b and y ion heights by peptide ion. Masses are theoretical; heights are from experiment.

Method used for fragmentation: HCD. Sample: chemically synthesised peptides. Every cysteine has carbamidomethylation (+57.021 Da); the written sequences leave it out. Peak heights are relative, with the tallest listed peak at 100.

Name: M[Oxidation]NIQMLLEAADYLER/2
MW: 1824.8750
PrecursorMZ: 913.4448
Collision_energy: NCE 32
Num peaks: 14
175.119 13 y1
262.086 61 b2
375.170 63 b3
503.228 12 b4
580.309 45 y4
695.336 11 y5
766.373 15 y6
837.410 62 y7
966.453 61 y8
1079.537 100 y9
1192.621 82 y10
1323.661 66 y11
1451.720 77 y12
1564.804 12 y13

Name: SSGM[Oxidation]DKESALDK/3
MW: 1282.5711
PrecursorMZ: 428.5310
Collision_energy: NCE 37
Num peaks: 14
147.113 89 y1
175.071 21 b2
188.116 1 y3^2
262.140 100 y2
375.224 30 y3
395.719 4 y7^2
446.261 14 y4
453.232 10 y8^2
526.750 2 y9^2
533.293 33 y5
555.261 11 y10^2
662.336 34 y6
790.430 16 y7
905.457 19 y8

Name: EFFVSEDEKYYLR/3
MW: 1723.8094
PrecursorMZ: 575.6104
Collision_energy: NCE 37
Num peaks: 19
175.119 30 y1
277.118 15 b2
288.203 14 y2
371.716 7 y5^2
424.187 2 b3
436.237 8 y6^2
451.266 42 y3
493.751 21 y7^2
558.272 15 y8^2
601.788 98 y9^2
614.330 100 y4
651.322 26 y10^2
724.856 7 y11^2
742.425 51 y5
871.467 40 y6
986.494 54 y7
1115.537 16 y8
1202.569 54 y9
1301.637 3 y10

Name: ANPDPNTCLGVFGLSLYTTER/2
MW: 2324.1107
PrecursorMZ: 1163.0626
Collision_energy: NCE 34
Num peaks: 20
175.119 19 y1
186.087 25 b2
283.140 4 b3
304.162 4 y2
506.257 15 y4
669.320 18 y5
782.404 14 y6
869.436 42 y7
964.483 28 y17^2
982.520 7 y8
1039.542 63 y9
1070.523 6 y19^2
1186.610 100 y10
1285.679 23 y11
1342.700 96 y12
1455.784 34 y13
1615.815 36 y14
1716.863 15 y15
1830.906 5 y16
1927.958 20 y17

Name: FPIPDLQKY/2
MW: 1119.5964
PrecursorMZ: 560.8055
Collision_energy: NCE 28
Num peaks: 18
182.081 5 y1
245.128 35 b2
310.176 9 y2
358.213 19 b3
382.203 7 y6^2
438.235 2 y3
438.745 6 y7^2
470.269 1 b8^2
487.271 19 y8^2
551.319 5 y4
570.292 4 b5
666.346 3 y5
683.376 5 b6
763.398 100 y6
811.435 12 b7
876.483 20 y7
939.530 4 b8
973.535 7 y8

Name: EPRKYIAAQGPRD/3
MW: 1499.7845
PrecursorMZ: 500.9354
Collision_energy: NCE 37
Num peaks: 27
134.045 3 y1
194.103 3 y3^2
222.614 2 y4^2
286.643 3 y5^2
290.146 2 y2
322.162 1 y6^2
337.685 6 b5^2
383.204 3 b3
387.199 16 y3
394.227 2 b6^2
414.222 1 y8^2
429.745 1 b7^2
444.220 100 y4
465.264 2 b8^2
511.299 7 b4
529.293 2 b9^2
572.279 64 y5
637.852 2 y11^2
643.316 85 y6
674.362 14 b5
686.378 4 y12^2
714.353 83 y7
787.446 4 b6
827.437 7 y8
858.483 3 b7
929.520 3 b8
990.500 1 y9

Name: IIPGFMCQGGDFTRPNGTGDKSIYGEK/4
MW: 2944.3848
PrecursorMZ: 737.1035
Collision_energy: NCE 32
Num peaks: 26
147.113 58 y1
227.175 68 b2
333.177 32 y3
412.729 15 y7^2
496.240 43 y4
590.632 20 y16^3
609.324 14 y5
666.989 26 y19^3
683.336 11 y13^2
696.356 44 y6
761.386 9 y14^2
763.018 27 y21^3
806.699 14 y22^3
811.910 8 y15^2
824.451 21 y7
855.721 13 y23^3
874.729 14 y24^3
885.444 31 y16^2
907.079 100 y25^3
939.478 11 y8
947.448 9 b8
971.469 25 y18^2
975.453 11 b18^2
999.979 81 y19^2
1064.009 18 y20^2
1144.024 19 y21^2

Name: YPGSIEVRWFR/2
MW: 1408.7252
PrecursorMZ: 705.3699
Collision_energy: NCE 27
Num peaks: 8
175.119 100 y1
508.267 21 y3
575.312 43 y9^2
623.838 79 y10^2
647.304 33 b6
763.436 30 y5
902.473 18 b8
1235.621 21 b10